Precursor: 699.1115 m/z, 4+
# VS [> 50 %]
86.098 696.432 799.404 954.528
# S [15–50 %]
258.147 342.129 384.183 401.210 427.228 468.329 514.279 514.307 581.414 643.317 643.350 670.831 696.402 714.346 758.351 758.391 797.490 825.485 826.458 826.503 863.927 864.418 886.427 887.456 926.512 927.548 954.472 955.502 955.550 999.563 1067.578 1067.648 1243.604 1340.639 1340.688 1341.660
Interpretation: RLVVLDEELEGISPDELKDELPER (0.99)
Chemical formula: C121H201N31O44; Calculated mass: 2792.4444 Da; Precursor error: -9.8 ppm; Intensity explained: 59%; Backbone bonds with an ion: 14 of 23; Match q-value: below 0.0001; Taxon: Homo sapiens; Order not fixed by the main ion series: R1-V4, G11-I12, D15-E16, L17-D19, P22-R24
Fragment assignments: 401.210 = y(3), 514.307 = y(4), 643.350 = y(5), 999.563 = y(8), 1243.604 = y(10), 1340.688 = y(11), 670.831 = y(11)++, 714.346 = y(12)++, 799.404 = y(14)++, 863.927 = y(15)++, 468.329 = b(4), 581.414 = b(5), 696.432 = b(6), 825.485 = b(7), 954.528 = b(8), 384.183 = y(3)-NH3, 797.490 = a(7), 258.147 = int(GIS), 342.129 = int(PDE), 86.098 = imm L/I

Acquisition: Organism: Homo sapiens. Sample conditions: strain: 201B7 induced pluripotent stem cell line (passage 32); material: cell lysate tryptic digest. Proteins were subjected to digestion with trypsin. Spectra from TripleTOF 5600.